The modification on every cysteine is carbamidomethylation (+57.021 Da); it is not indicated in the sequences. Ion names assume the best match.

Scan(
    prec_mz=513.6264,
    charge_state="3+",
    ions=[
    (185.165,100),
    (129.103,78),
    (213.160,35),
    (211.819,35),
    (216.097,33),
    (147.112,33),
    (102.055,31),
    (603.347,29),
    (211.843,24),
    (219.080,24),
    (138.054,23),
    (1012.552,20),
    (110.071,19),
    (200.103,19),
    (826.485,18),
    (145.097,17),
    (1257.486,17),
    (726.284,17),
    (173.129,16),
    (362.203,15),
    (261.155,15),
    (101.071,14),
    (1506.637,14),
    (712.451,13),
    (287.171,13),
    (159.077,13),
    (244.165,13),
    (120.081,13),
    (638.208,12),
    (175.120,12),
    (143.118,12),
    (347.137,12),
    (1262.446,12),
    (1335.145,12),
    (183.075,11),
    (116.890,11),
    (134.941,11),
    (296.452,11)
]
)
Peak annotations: 185.165 [a2] | 129.103 [y1-18] | 213.160 [b2] | 216.097 [TGG internal] | 147.112 [y1] | 1012.552 [y9] | 826.485 [y7] | 101.071 [imm(Q)] | 712.451 [y6] | 244.165 [y2]
Candidates:
1) VLTGGVDANALQRPK, probability 90%
Mods: none | Molecular formula: C66H115N21O21 | Error: -0.2 ppm | Bonds covered: 6 of 14 | Protein match: Transcription termination factor Rho (rho, A0AAE5ZEC5) | Location: 284-298 | Taxon: Cupriavidus necator | Neutral mass: 1537.857 Da | Stretches of unproven order: V1-L2, T3-V6, D7-A8, A10-R13

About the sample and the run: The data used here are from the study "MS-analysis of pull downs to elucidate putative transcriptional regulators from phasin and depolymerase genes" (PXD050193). Taxonomy: Cupriavidus necator H16. Sample conditions: strain: Re2058/pCB113 (derived from H16); material: promoter pull-down eluate from crude protein extract; medium: mineral salts medium with canola oil and urea; treatment: promoter DNA pull-down. enzyme=trypsin. Mass spectrometer: Q Exactive HF. Peaks come from MaxQuant's processed lists, in which most multiply charged fragments are given as 1+.